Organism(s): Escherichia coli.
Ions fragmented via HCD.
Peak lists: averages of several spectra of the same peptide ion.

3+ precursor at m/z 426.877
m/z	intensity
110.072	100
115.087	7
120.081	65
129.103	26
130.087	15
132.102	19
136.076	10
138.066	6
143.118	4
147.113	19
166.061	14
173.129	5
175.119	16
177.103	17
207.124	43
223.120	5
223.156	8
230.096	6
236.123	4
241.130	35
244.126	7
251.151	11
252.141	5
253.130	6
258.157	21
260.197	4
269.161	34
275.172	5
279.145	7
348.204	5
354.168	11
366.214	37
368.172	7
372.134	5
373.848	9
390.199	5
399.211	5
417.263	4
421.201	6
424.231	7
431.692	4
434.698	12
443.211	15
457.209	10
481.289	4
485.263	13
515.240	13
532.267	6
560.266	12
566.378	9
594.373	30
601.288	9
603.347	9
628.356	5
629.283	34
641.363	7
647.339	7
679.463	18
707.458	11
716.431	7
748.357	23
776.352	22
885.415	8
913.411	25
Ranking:
  TRPC[Carbamidomethyl]NFHPHL (99%)
Modifications: carbamidomethylation on C4
Molecular formula: C56H83N19O14S
Backbone bonds with an ion: 7 of 9
Order not shown by the fragments: T1-R2, P3-C4
Interpreted peaks:
110.072	100	H immonium
115.087	7	unknown
120.081	65	F immonium
129.103	26	unknown
130.087	15	unknown
132.102	19	y1
136.076	10	unknown
138.066	6	unknown
143.118	4	unknown
147.113	19	unknown
166.061	14	unknown
173.129	5	unknown
175.119	16	unknown
177.103	17	unknown
207.124	43	unknown
223.120	5	unknown
223.156	8	unknown
230.096	6	unknown
236.123	4	unknown
241.130	35	b2-NH3
244.126	7	unknown
251.151	11	y2-H2O
252.141	5	y4 2+
253.130	6	unknown
258.157	21	b2
260.197	4	unknown
269.161	34	y2
275.172	5	unknown
279.145	7	unknown
348.204	5	y3-H2O
354.168	11	unknown
366.214	37	y3
368.172	7	unknown
372.134	5	internal PC[Carbamidomethyl]N
373.848	9	unknown
390.199	5	unknown
399.211	5	unknown
417.263	4	unknown
421.201	6	p-NH3 3+
424.231	7	unknown
431.692	4	unknown
434.698	12	unknown
443.211	15	unknown
457.209	10	b7 2+
481.289	4	unknown
485.263	13	y4-H2O
515.240	13	b4
532.267	6	unknown
560.266	12	unknown
566.378	9	unknown
594.373	30	unknown
601.288	9	a5
603.347	9	unknown
628.356	5	unknown
629.283	34	b5
641.363	7	unknown
647.339	7	unknown
679.463	18	unknown
707.458	11	unknown
716.431	7	unknown
748.357	23	a6
776.352	22	b6
885.415	8	a7
913.411	25	b7